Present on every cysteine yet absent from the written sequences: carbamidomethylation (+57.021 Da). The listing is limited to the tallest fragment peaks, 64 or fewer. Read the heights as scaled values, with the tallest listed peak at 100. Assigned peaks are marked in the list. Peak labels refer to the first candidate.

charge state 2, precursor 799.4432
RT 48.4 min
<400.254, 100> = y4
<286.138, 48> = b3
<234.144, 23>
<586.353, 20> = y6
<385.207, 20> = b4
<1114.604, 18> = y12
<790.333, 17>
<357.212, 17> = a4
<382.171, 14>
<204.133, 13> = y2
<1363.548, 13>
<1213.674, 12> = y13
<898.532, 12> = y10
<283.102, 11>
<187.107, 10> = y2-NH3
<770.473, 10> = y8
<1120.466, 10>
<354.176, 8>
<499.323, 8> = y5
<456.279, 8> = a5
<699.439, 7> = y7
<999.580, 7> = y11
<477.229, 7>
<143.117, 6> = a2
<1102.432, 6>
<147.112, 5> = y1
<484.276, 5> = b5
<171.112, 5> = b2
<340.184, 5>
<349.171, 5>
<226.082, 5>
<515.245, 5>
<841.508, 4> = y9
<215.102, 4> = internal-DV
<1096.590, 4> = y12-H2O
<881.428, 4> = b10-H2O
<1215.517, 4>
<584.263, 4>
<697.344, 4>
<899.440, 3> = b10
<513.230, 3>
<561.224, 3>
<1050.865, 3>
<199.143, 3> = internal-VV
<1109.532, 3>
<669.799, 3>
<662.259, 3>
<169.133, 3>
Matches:
1. GLDVVDTGAAISVPVGK, 99%
Precursor error: -0.3 ppm
Backbone bonds with an ion: 14 of 16
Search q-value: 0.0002
Stretches of unproven order: G1-L2, P14-V15

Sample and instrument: Cleavage enzyme: trypsin. Fragmentation was carried out by HCD, with Orbitrap Fusion Lumos as the instrument.